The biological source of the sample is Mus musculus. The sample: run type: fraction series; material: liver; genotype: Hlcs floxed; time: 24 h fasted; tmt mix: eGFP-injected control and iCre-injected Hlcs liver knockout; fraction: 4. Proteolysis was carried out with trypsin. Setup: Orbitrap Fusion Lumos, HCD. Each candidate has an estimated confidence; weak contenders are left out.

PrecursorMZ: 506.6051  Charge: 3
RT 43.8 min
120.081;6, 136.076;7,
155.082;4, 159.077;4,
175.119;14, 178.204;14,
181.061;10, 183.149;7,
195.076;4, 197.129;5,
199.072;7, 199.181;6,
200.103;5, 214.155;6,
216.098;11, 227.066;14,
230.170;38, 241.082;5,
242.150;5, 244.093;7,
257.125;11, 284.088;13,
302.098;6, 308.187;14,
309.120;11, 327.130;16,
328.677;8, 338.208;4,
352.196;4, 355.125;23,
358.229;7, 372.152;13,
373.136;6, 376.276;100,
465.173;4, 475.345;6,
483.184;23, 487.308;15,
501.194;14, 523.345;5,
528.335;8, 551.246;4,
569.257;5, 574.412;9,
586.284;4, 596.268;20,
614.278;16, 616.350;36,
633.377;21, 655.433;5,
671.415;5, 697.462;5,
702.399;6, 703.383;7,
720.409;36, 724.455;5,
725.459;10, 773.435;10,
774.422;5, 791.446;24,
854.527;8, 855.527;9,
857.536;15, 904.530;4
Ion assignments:
376.276 y1
633.377 y3
720.409 y4
791.446 y5
904.530 y6
302.098 b3
373.136 b4
501.194 b5
614.278 b6
487.308 y2-H2O
616.350 y3-NH3
308.187 y3-H2O++
702.399 y4-H2O
703.383 y4-NH3
352.196 y4-NH3++
773.435 y5-H2O
774.422 y5-NH3
227.066 b2-H2O
284.088 b3-H2O
355.125 b4-H2O
483.184 b5-H2O
596.268 b6-H2O
586.284 a6
159.077 int(AS)
200.103 int(AQ)
214.155 int(QL-CO)
216.098 int(SQ)
242.150 int(QL)
244.093 int(DGA)
257.125 int(GAQ)
372.152 int(DGAQ)
230.170 tag ion
Top hit: EDGAQLLASQEK(tmt) [99%]
Error: -0.1 ppm; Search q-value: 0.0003; Protein match: Large ribosomal subunit protein mL65 (Mrps30, Q9D0G0); Position in protein: 425-436; Residues whose order the peaks leave open: E1-G3, Q10-E11